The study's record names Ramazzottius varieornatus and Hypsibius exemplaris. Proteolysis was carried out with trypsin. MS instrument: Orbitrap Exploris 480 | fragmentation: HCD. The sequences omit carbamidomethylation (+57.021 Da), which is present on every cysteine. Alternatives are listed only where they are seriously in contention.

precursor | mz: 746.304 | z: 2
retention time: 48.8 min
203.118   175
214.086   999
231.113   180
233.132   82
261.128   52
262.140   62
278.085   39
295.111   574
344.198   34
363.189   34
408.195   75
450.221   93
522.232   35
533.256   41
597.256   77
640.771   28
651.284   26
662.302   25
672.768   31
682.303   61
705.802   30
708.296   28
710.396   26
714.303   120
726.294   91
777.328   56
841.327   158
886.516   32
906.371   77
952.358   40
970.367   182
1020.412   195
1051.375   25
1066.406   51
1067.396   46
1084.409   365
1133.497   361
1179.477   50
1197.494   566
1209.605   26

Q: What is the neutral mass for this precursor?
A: Neutral mass: 1490.593 Da; formula: (m/z − 1.00728) × 2.

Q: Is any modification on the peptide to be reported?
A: Yes. To be listed: oxidation on M2 and oxidation on M8.

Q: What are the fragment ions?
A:
231.113 → b2-CH4SO
233.132 → int. M[Oxidation]L-CO
261.128 → int. M[Oxidation]L
262.140 → y2
295.111 → b2
344.198 → b3-CH4SO
363.189 → y3
408.195 → b3
450.221 → y4
522.232 → b4
533.256 → y5-CH4SO
597.256 → y5
640.771 → y11-CH4SO++
651.284 → b5
662.302 → y6-CH4SO
672.768 → y11++
714.303 → p-CH4SO++
726.294 → y6
777.328 → y7-CH4SO
841.327 → y7
906.371 → y8-CH4SO
952.358 → y8-H2O
970.367 → y8
1020.412 → y9-CH4SO
1066.406 → y9-H2O
1084.409 → y9
1133.497 → y10-CH4SO
1179.477 → y10-H2O
1197.494 → y10

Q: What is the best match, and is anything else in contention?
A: FM[Oxidation]LNEDEM[Oxidation]STDK (confidence 99%)